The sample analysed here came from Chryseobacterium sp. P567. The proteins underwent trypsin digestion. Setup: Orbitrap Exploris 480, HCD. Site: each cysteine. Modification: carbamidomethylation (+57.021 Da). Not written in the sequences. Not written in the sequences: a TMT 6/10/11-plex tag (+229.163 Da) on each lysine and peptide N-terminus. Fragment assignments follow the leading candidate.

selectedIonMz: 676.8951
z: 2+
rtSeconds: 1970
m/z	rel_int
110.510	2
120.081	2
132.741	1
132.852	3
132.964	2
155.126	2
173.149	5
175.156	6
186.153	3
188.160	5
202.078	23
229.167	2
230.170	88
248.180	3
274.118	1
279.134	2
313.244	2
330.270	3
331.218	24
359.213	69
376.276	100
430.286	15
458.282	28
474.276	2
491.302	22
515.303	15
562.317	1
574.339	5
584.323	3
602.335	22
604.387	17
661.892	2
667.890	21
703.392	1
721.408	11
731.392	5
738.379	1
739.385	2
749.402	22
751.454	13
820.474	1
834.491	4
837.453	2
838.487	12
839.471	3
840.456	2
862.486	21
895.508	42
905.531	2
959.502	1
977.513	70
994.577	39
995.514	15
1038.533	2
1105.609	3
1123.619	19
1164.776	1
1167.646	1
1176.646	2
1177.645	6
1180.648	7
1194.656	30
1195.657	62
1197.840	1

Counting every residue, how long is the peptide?
Its length is 8 residues.

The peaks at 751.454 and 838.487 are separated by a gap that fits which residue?
The peaks are 87.033 apart, matching serine (S) with residue mass 87.032.

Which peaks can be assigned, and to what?
376.276,y1
491.302,y2
604.387,y3
751.454,y4
838.487,y5
895.508,y6
994.577,y7
359.213,b1
458.282,b2
515.303,b3
602.335,b4
749.402,b5
862.486,b6
977.513,b7
474.276,y2-NH3
820.474,y5-H2O
584.323,b4-H2O
731.392,b5-H2O
959.502,b7-H2O
331.218,a1
430.286,a2
574.339,a4
721.408,a5
834.491,a6
667.890,p-H2O++
120.081,F immonium
230.170,whole tag

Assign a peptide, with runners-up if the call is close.
EVGSFLDK (99%)

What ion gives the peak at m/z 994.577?
The annotation at m/z 994.577 is y7, which stands for the last 7 residues (VGSFLDK), charge 1+.